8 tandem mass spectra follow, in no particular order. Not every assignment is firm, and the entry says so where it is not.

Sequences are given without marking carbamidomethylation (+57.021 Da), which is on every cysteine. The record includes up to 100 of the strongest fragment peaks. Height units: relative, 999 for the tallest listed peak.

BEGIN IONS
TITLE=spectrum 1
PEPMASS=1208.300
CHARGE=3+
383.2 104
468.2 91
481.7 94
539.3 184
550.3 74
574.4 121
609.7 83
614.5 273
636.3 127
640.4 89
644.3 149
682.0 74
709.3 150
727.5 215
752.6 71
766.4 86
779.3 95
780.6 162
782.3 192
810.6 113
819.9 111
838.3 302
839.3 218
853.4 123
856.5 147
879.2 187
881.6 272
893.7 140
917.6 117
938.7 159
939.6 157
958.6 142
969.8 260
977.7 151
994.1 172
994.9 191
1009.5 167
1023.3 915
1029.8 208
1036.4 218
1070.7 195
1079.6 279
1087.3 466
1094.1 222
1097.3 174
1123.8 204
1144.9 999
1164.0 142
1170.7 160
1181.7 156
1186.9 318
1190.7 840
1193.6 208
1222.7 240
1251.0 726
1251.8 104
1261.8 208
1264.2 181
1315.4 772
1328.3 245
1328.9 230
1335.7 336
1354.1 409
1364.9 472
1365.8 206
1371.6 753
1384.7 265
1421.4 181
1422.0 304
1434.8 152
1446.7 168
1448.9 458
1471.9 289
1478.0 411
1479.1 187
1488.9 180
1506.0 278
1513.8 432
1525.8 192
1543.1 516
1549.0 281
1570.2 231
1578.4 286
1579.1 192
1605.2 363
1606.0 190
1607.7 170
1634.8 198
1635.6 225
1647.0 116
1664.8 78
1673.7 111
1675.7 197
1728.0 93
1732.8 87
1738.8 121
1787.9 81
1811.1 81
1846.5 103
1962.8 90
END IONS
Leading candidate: TTDVTGIVTLPEGTEMVMPGDNIELAVELIAPIAI
Probability correct: 0.60
Other candidates: nothing close
Labelled peaks:
m/z 1009.5: y10
m/z 1364.9: y13
m/z 550.3: b11++
m/z 1186.9: b23++
m/z 1251.0: b24++
m/z 1513.8: b29++
m/z 1570.2: b30++
m/z 938.7: y9 or b18++
m/z 1365.8: y13 isotope

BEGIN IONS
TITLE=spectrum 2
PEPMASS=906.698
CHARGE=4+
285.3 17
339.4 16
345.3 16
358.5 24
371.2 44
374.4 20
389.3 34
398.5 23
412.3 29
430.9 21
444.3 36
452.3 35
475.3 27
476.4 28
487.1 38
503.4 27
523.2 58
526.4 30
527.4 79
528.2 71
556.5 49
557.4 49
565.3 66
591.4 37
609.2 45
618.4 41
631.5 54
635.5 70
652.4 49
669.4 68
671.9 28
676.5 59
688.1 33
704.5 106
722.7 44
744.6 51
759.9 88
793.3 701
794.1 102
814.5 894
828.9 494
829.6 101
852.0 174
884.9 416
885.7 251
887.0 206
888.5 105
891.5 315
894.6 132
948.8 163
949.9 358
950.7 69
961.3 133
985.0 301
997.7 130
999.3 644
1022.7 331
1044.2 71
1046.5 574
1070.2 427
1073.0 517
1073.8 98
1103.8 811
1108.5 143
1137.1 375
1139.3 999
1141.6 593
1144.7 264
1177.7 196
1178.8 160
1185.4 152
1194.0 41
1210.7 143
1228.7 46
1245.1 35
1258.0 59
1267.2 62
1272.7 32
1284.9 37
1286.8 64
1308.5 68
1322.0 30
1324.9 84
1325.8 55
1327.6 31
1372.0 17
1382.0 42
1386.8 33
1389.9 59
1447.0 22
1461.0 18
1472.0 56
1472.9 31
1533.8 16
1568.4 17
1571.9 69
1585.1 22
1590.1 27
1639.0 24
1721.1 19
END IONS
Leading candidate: [Gln->pyro-Glu]-QMERPDAAGISAGCGIEGMEAADLDILLPRRTAR
Probability correct: 0.90
Other candidates: nothing close
Chemical formula: C150H251N47O51S3; Theoretical neutral mass: 3622.7654 Da; Share of listed intensity explained: 21%; Bonds covered: 6 of 33; From protein: Uncharacterized protein (QU38_00900, A0AA40JQA2)
Labelled peaks:
m/z 503.4: y4
m/z 1210.7: y10
m/z 949.9: y17++
m/z 1286.8: y24++
m/z 1139.3: b11
m/z 1022.7: b20++
m/z 793.3: b7-H2O
m/z 1144.7: b33-H2O+++
m/z 794.1: b7-H2O isotope

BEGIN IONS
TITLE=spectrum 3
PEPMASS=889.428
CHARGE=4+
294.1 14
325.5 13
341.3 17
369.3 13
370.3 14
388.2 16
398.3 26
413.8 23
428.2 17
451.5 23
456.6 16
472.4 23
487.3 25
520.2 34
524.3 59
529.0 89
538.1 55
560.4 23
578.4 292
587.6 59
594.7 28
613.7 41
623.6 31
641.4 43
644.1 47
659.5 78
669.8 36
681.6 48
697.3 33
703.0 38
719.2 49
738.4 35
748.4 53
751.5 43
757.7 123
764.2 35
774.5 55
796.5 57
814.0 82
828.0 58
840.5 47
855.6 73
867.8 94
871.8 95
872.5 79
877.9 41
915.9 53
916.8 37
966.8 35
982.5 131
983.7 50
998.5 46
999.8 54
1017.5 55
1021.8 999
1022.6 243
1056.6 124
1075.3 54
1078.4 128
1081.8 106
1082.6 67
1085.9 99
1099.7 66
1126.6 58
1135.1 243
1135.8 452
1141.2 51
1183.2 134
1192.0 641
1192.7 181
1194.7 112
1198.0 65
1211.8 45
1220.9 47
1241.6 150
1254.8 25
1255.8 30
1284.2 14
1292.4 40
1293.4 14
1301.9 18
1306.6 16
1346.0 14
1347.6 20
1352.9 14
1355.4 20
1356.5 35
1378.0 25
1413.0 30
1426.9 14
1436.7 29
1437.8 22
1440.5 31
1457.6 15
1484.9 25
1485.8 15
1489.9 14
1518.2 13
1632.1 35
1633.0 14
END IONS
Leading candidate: CVQTAVDAGATVINIPDTVGYSYHDEYAHIFK
Probability correct: 0.90
Other candidates: nothing close
Chemical formula: C159H236N40O51S; Theoretical neutral mass: 3553.6824 Da; Share of listed intensity explained: 31%; Bonds covered: 8 of 31; From protein: 2-isopropylmalate synthase (leuA, A6QIQ3)
Labelled peaks:
m/z 1021.8: y17++
m/z 1078.4: y18++
m/z 1135.1: y19++
m/z 1192.0: y20++
m/z 388.2: b3
m/z 560.4: b5
m/z 659.5: b6
m/z 774.5: b7
m/z 1056.6: y29+++ or b11-H2O

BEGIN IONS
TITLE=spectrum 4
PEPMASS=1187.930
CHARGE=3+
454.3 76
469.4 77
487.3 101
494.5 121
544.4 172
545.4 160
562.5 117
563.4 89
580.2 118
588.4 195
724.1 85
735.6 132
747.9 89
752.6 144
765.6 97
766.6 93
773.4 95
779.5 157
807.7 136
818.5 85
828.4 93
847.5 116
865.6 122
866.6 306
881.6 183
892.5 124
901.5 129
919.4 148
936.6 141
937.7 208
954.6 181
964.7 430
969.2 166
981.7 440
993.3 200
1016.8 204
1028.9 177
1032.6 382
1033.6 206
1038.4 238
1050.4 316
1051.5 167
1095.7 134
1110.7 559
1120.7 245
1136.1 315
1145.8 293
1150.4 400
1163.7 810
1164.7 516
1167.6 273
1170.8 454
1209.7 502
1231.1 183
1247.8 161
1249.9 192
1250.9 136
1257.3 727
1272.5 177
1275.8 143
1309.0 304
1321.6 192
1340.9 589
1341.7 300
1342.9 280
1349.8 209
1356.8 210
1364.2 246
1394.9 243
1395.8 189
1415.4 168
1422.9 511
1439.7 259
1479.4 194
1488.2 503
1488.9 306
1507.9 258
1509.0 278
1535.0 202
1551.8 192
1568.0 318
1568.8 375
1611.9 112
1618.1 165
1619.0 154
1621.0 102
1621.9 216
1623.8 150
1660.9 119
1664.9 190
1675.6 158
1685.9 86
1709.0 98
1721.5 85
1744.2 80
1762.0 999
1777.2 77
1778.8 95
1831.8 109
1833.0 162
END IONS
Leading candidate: SYSHIFTTLLPSSETNYLLDEWVLEEPHLK
Probability correct: 0.99
Other candidates: nothing close
Chemical formula: C165H245N37O51; Theoretical neutral mass: 3560.7715 Da; Share of listed intensity explained: 25%; Bonds covered: 12 of 29; From protein: ribonucleoside-diphosphate reductase (nrdF, A0A0H3K6R4)
Labelled peaks:
m/z 865.6: y7
m/z 964.7: y8
m/z 1150.4: y9
m/z 1507.9: y12
m/z 1621.0: y13
m/z 892.5: y14++
m/z 1488.2: y25++
m/z 588.4: b5
m/z 469.4: b8++
m/z 1050.4: b9
m/z 1163.7: b10
m/z 1664.9: b15
m/z 1778.8: b16
m/z 1535.0: b26++
m/z 847.5: y7-H2O
m/z 919.4: b8-H2O
m/z 1032.6: b9-H2O
m/z 1033.6: b9-H2O isotope
m/z 1051.5: b9 isotope
m/z 1164.7: b10 isotope
m/z 1509.0: y12 isotope

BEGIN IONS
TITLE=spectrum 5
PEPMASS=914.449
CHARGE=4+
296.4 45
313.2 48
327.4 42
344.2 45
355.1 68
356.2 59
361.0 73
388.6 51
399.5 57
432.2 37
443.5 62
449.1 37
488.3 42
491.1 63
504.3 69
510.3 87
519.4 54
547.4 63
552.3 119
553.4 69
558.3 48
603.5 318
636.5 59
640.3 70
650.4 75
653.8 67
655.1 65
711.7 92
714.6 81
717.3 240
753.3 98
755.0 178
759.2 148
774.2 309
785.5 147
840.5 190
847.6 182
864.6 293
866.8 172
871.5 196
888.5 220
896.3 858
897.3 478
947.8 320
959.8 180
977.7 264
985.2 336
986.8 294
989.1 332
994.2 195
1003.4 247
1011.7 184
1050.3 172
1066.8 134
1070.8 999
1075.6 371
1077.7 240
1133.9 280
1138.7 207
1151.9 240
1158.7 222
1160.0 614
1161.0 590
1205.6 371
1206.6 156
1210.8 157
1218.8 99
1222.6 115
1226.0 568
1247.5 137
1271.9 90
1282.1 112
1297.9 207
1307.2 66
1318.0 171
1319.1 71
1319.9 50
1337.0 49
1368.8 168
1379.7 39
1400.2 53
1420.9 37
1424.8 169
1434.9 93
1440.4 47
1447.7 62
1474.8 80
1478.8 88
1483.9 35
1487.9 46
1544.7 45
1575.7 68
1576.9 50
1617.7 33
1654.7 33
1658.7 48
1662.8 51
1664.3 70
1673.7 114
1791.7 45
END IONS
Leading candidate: FVQAFHSSSFTHENGIPVYLGMPMGIVFEVEGK
Probability correct: 0.90
Other candidates: nothing close
Chemical formula: C169H248N40O47S2; Theoretical neutral mass: 3653.7687 Da; Share of listed intensity explained: 29%; Bonds covered: 10 of 32; From protein: UPF0173 metal-dependent hydrolase NWMN_1601 (NWMN_1601, A6QHP1)
Labelled peaks:
m/z 432.2: y4
m/z 977.7: y9
m/z 1205.6: y11
m/z 603.5: y11++
m/z 1070.8: y29+++
m/z 1138.7: b10
m/z 753.3: b13++
m/z 717.3: b19+++
m/z 755.0: b20+++
m/z 1160.0: b21++
m/z 774.2: b21+++
m/z 1226.0: b22++
m/z 1424.8: b26++
m/z 1222.6: b11-NH3
m/z 1487.9: b13-H2O
m/z 1206.6: y11 isotope

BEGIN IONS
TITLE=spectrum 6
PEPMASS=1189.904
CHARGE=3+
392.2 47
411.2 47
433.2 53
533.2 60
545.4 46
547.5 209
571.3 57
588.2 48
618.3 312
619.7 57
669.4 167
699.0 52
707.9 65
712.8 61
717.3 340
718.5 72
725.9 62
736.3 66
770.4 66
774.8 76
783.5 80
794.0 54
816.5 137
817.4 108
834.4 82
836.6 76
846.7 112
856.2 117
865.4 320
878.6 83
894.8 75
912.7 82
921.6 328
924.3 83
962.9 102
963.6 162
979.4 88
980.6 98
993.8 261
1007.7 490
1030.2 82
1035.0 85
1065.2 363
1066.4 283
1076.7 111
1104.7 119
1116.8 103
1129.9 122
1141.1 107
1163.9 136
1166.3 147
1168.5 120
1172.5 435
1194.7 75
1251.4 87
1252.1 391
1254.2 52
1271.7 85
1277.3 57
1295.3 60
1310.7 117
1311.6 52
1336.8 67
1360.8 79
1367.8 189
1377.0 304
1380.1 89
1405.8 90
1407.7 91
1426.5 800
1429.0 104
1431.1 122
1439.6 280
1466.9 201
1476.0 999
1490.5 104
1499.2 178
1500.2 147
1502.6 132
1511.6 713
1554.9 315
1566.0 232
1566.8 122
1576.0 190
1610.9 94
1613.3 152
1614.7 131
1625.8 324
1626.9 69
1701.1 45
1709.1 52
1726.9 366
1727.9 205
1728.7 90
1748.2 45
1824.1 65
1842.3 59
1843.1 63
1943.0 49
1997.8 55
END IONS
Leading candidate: KVDLDTHAITDQIDYLTADEEDSYVVAQANSK
Probability correct: 0.99
Other candidates: nothing close
Chemical formula: C153H239N39O59; Theoretical neutral mass: 3566.6900 Da; Share of listed intensity explained: 61%; Bonds covered: 17 of 31; From protein: DNA-directed RNA polymerase subunit beta (rpoB, A6QEJ4)
Labelled peaks:
m/z 547.5: y5
m/z 618.3: y6
m/z 717.3: y7
m/z 816.5: y8
m/z 979.4: y9
m/z 1310.7: y12
m/z 1439.6: y13
m/z 1554.9: y14
m/z 1625.8: y15
m/z 1726.9: y16
m/z 1380.1: y25++
m/z 1499.2: y27++
m/z 1613.3: y29++
m/z 571.3: b5
m/z 669.4: b12++
m/z 1566.0: b14
m/z 783.5: b14++
m/z 865.4: b15++
m/z 921.6: b16++
m/z 1943.0: b17
m/z 1007.7: b18++
m/z 1065.2: b19++
m/z 1129.9: b20++
m/z 1295.3: b23++
m/z 1377.0: b24++
m/z 1426.5: b25++
m/z 1476.0: b26++
m/z 1511.6: b27++
m/z 1610.9: b29++
m/z 1490.5: y27-H2O++
m/z 1076.7: b10-H2O
m/z 1824.1: b16-H2O
m/z 1367.8: b24-H2O++
m/z 1466.9: b26-H2O++
m/z 993.8: b9 or y18-NH3++
m/z 718.5: y7 isotope
m/z 1311.6: y12 isotope
m/z 1626.9: y15 isotope
m/z 1727.9: y16 isotope

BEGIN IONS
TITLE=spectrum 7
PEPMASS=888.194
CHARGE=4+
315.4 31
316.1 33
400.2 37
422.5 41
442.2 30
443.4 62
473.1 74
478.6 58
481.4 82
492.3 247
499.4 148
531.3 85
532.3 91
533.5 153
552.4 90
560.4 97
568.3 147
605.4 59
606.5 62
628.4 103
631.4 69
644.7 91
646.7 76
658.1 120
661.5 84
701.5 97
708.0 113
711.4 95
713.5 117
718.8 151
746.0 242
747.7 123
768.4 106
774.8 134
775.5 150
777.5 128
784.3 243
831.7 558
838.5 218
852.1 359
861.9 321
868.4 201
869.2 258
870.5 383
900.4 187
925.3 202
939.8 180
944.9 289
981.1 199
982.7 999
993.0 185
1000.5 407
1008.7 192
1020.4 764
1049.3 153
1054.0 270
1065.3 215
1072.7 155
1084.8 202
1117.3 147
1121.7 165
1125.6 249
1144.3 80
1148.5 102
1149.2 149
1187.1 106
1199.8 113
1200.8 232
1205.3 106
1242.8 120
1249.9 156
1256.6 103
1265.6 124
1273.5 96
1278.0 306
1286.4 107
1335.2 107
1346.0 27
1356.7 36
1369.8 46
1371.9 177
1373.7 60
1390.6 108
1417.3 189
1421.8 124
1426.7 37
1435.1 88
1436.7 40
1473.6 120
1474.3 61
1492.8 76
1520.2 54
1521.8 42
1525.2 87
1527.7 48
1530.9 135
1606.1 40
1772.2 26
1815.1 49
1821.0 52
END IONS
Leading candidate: LGFYAPTAGQEASQLASQYALEKEDYILPGYR
Probability correct: 0.90
Other candidates: nothing close
Chemical formula: C162H241N39O51; Theoretical neutral mass: 3548.7464 Da; Share of listed intensity explained: 20%; Bonds covered: 13 of 31; From protein: Pyruvate dehydrogenase E1 component subunit alpha (pdhA, P60089)
Labelled peaks:
m/z 492.3: y4
m/z 605.4: y5
m/z 1125.6: y9
m/z 1008.7: y17++
m/z 1065.3: y18++
m/z 1000.5: y27+++
m/z 481.4: b4
m/z 552.4: b5
m/z 1421.8: b14
m/z 1821.0: b18
m/z 993.0: b19++
m/z 1084.8: b21++
m/z 1149.2: b22++
m/z 1278.0: b24++
m/z 1335.2: b25++
m/z 1473.6: b27++
m/z 701.5: y6-NH3
m/z 631.4: b6-H2O
m/z 1265.6: a13

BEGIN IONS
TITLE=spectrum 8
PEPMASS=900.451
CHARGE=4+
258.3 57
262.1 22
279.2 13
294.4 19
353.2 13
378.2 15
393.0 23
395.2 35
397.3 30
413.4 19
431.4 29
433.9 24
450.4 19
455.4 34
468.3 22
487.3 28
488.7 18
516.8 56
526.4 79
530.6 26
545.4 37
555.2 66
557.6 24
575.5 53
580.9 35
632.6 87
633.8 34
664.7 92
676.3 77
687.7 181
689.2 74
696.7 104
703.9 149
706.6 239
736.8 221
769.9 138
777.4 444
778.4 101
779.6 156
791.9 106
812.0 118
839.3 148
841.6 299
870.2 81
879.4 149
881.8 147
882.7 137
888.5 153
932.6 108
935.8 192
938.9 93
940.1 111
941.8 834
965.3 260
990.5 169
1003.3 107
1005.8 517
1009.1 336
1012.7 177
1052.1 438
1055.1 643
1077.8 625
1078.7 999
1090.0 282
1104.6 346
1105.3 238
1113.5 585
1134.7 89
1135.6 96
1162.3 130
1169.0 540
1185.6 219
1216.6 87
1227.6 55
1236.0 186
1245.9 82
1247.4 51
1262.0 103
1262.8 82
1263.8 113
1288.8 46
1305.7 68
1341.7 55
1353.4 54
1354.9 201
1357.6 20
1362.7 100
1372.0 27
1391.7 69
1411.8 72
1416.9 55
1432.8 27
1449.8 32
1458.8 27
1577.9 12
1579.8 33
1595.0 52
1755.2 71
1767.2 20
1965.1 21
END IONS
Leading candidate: VTNSITHNISQNEDKISQVVQWSNVAMEIADK
Probability correct: 0.90
Other candidates: nothing close
Chemical formula: C153H248N44O54S; Theoretical neutral mass: 3597.7733 Da; Share of listed intensity explained: 53%; Bonds covered: 12 of 31; From protein: UPF0478 protein SAV1739 (SAV1739, Q99TC5)
Labelled peaks:
m/z 575.5: y5
m/z 706.6: y6
m/z 777.4: y7
m/z 990.5: y9
m/z 1077.8: y10
m/z 1263.8: y11
m/z 632.6: y11++
m/z 1391.7: y12
m/z 696.7: y12++
m/z 941.8: b17++
m/z 1005.8: b18++
m/z 1055.1: b19++
m/z 703.9: b19+++
m/z 1104.6: b20++
m/z 1169.0: b21++
m/z 779.6: b21+++
m/z 1262.0: b22++
m/z 1411.8: b25++
m/z 965.3: b26+++
m/z 1009.1: b27+++
m/z 1052.1: b28+++
m/z 1113.5: b30+++
m/z 557.6: y5-H2O
m/z 932.6: b17-H2O++
m/z 1353.4: b24-H2O++
m/z 841.6: b15++ or b22+++
m/z 778.4: y7 isotope

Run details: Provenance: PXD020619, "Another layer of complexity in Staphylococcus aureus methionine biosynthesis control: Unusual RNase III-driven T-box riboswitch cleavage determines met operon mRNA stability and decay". Organism(s): Staphylococcus aureus subsp. aureus str. Newman. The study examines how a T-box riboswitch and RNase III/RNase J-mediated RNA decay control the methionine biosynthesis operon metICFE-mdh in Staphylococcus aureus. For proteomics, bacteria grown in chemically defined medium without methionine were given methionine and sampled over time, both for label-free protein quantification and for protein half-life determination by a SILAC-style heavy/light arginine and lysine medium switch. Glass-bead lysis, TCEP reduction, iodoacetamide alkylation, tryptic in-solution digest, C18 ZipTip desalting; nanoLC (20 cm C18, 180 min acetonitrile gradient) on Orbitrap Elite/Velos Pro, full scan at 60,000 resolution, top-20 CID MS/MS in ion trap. Digestion protease: trypsin. Low-resolution MS/MS; allow 0.5 m/z on fragment masses.